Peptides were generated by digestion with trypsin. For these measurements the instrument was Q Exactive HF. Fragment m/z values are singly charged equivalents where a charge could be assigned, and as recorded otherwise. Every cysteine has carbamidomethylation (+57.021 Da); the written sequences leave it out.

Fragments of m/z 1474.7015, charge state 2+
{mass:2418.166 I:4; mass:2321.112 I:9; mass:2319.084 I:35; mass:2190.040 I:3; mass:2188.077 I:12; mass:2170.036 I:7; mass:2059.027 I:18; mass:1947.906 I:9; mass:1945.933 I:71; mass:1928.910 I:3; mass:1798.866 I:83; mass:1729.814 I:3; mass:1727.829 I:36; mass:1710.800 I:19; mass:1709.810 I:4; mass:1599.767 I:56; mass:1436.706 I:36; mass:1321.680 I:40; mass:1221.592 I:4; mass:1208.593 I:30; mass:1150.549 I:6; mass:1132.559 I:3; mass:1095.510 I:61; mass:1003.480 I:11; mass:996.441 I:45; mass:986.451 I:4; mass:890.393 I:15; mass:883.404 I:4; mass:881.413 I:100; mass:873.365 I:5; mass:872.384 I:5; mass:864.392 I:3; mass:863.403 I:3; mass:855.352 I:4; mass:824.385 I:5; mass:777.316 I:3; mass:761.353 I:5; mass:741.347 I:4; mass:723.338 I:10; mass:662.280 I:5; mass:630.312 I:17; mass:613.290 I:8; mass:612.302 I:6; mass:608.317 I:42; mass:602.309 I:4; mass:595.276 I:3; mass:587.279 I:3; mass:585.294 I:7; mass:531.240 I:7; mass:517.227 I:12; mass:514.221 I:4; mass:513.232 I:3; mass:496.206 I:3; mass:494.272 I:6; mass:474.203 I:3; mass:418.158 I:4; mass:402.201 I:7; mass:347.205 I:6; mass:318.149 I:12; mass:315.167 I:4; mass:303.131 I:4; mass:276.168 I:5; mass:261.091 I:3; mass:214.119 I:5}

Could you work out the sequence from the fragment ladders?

A neutral mass of 2947.388 Da follows from the precursor at m/z 1474.7015 with charge 2+.

y ions in order from the C-terminus, measured from water plus a proton (19.018):
y2 276.168: +257.150 = a mass that would fit E + K, or R + T
y3 347.205: +71.037 = A
y4 494.272: +147.067 = F
y5 608.317: +114.045 = N
y6 723.338: +115.021 = D
y7 824.385: +101.047 = T
y8 881.413: +57.028 = G
y9 996.441: +115.028 = D
y10 1095.510: +99.069 = V
y11 1208.593: +113.083 = L/I
y12 1321.680: +113.087 = L/I
y13 1436.706: +115.026 = D
y14 1599.767: +163.061 = Y
y15 1727.829: +128.062 = Q
y16 1798.866: +71.037 = A
y17 1945.933: +147.067 = F
y18 2059.027: +113.094 = L/I
y19 2188.077: +129.050 = E
End of the y ladder to MH+: 760.32 = a stretch that the mass alone does not identify

With a proton (1.007) as the starting point, the b ladder from the N-terminus reads:
b? 531.240: +530.233 = a stretch that the mass alone does not identify
b? 630.312: +99.072 = V
b? 761.353: +131.041 = M
b? 890.393: +129.040 = E
b? 1003.480: +113.087 = L/I
b? 1150.549: +147.069 = F
b? 1221.592: +71.043 = A

Together the steps give (530.233 Da)VMELFAQYDLLVDGTDNFA(257.150 Da), with each open stretch written as its mass. Any L could be I.

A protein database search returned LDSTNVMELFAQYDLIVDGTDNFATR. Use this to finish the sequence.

530.233 = LDSTN (calculated 530.234)
257.150 = TR (calculated 257.149)
Peptide mass: 2947.391 Da (calculated).

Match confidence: 99%
Labelled peaks: [(214.12, "internal NV"), (261.09, "internal ME"), (276.17, "y(2)"), (303.13, "internal STN"), (315.17, "internal TNV"), (347.21, "y(3)"), (402.20, "internal STNV"), (418.16, "internal DSTN"), (474.20, "internal NVME"), (494.27, "y(4)"), (513.23, "b(5)-H2O"), (514.22, "b(5)-NH3"), (531.24, "b(5)"), (608.32, "y(5)"), (612.30, "b(6)-H2O"), (613.29, "b(6)-NH3"), (630.31, "b(6)"), (723.34, "y(6)"), (761.35, "b(7)"), (824.39, "y(7)"), (863.40, "y(8)-H2O"), (864.39, "y(8)-NH3"), (872.38, "b(8)-H2O"), (873.37, "b(8)-NH3"), (881.41, "y(8)"), (890.39, "b(8)"), (986.45, "b(9)-NH3"), (996.44, "y(9)"), (1003.48, "b(9)"), (1095.51, "y(10)"), (1150.55, "b(10)"), (1208.59, "y(11)"), (1221.59, "b(11)"), (1321.68, "y(12)"), (1436.71, "y(13)"), (1599.77, "y(14)"), (1709.81, "y(15)-H2O"), (1710.80, "y(15)-NH3"), (1727.83, "y(15)"), (1798.87, "y(16)"), (1928.91, "y(17)-NH3"), (1945.93, "y(17)"), (2059.03, "y(18)"), (2170.04, "y(19)-H2O"), (2188.08, "y(19)"), (2319.08, "y(20)"), (2418.17, "y(21)")]